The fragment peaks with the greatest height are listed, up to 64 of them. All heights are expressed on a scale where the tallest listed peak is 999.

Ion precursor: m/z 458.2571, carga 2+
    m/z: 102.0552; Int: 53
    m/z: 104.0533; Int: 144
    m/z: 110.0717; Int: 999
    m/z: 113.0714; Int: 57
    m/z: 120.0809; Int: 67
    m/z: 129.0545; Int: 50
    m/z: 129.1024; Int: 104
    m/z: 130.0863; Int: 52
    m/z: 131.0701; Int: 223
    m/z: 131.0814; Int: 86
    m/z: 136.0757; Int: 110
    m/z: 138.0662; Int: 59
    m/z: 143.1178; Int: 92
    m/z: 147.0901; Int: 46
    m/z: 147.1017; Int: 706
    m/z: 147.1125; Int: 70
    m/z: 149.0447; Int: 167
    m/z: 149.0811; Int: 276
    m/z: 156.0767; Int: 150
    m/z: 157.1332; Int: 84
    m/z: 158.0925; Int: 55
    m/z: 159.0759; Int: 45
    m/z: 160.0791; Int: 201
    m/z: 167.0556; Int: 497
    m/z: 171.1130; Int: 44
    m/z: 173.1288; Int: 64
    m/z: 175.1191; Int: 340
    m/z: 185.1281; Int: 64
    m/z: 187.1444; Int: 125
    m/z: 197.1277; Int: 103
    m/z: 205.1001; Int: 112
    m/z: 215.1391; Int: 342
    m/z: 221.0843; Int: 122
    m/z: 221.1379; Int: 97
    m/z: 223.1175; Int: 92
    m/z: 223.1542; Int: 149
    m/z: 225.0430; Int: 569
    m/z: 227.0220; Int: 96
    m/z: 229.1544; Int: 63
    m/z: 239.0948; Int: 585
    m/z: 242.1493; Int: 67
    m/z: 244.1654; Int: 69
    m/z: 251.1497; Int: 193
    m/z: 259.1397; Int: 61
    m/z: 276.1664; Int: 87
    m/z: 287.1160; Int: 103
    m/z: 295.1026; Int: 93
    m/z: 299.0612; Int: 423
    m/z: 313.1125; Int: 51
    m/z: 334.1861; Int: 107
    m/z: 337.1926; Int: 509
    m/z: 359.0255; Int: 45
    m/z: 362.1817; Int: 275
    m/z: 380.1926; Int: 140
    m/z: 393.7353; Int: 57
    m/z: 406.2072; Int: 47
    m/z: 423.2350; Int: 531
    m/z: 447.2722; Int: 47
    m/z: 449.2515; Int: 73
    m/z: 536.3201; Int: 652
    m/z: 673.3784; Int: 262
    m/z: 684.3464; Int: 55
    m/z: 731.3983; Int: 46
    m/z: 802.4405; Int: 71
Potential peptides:
1. ELHLFTR, 99%
Modifications: none | Monoisotopic mass: 914.4974 Da | Precursor mass error: +2.5 ppm | Explained intensity: 40% | Bond coverage: 6 of 6 | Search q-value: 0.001 | Source protein: AAA+ ATPase domain-containing protein (CHLRE_14g627576v5, A0A2K3CYE9) | Neutral mass: 914.500 Da
Peak annotations:
* 102.0552 = a1
* 110.0717 = Imm-H
* 120.0809 = Imm-F
* 158.0925 = y1-NH3
* 175.1191 = y1
* 215.1391 = a2
* 259.1397 = y2-NH3
* 276.1664 = y2
* 337.1926 = y5++
* 362.1817 = b3-H2O
* 380.1926 = b3
* 393.7353 = y6++
* 406.2072 = y3-NH3
* 423.2350 = y3
* 449.2515 = p-H2O++
* 536.3201 = y4
* 673.3784 = y5

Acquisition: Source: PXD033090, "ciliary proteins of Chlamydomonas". Organism of origin: Chlamydomonas reinhardtii. The sample: strain: 21gr (CC-1690, mt+); genotype: wild type; material: cilia. Cleavage enzyme: trypsin. Instrument = Q Exactive HF; fragmentation = HCD.